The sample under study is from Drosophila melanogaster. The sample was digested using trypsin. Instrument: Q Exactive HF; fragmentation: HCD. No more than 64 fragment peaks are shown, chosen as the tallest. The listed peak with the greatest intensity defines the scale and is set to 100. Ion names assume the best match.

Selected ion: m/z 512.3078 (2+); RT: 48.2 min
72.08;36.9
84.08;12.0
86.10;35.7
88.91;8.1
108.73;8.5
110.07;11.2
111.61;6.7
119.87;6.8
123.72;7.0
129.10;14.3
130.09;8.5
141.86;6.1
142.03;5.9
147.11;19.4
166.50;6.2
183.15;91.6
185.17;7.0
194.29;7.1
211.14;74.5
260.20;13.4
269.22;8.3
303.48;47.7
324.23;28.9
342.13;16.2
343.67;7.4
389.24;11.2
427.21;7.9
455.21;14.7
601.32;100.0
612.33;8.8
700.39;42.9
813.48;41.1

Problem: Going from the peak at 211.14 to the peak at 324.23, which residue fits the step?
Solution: The interval measures 113.09 and matches leucine or isoleucine (L/I), residue mass 113.08.

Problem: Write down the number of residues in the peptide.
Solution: It contains 9 residues.

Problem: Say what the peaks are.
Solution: y1 at 147.11, y2 at 260.20, y3 at 389.24, y5 at 601.32, y6 at 700.39, y7 at 813.48, b2 at 211.14, b3 at 324.23, y1-H2O at 129.10, y1-NH3 at 130.09, a2 at 183.15, int PDE at 342.13, int PDEL at 455.21, immonium V at 72.08, immonium K-NH3 at 84.08, immonium L/I at 86.10

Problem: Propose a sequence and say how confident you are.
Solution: PLIVPDELK
Estimated confidence: 99%

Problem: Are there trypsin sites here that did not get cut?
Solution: The peptide contains none.

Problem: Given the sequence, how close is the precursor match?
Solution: Theoretical m/z 512.3079; mass error -0.1 ppm.